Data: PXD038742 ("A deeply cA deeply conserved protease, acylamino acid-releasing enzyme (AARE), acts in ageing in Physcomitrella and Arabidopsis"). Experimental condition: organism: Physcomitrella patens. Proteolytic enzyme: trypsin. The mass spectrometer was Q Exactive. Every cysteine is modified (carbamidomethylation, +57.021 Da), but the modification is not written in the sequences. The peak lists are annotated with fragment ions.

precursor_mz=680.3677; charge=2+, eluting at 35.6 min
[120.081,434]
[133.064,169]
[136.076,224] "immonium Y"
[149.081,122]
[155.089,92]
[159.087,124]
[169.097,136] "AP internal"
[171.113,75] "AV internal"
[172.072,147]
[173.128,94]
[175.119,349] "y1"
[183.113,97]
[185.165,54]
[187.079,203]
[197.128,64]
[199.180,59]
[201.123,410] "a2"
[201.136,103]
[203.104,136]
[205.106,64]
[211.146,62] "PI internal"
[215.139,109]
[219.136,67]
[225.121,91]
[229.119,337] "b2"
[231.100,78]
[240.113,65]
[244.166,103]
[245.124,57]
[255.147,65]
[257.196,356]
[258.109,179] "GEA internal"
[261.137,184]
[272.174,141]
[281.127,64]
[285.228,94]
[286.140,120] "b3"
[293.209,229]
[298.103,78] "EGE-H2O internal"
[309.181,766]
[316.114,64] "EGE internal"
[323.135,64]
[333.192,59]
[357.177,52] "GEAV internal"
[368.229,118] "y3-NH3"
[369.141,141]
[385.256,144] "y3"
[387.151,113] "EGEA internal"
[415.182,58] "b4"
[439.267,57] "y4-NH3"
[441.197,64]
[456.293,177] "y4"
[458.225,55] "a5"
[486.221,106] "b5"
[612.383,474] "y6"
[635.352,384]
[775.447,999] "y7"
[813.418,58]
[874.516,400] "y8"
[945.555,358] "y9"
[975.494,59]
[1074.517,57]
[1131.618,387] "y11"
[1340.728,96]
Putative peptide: VEGEAVYGVAPIR (99%)
Formula: C61H98N16O19 | Precursor error: +1.1 ppm | Backbone bonds with an ion: 9 of 12 | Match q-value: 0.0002 | Neutral mass: 1358.721 Da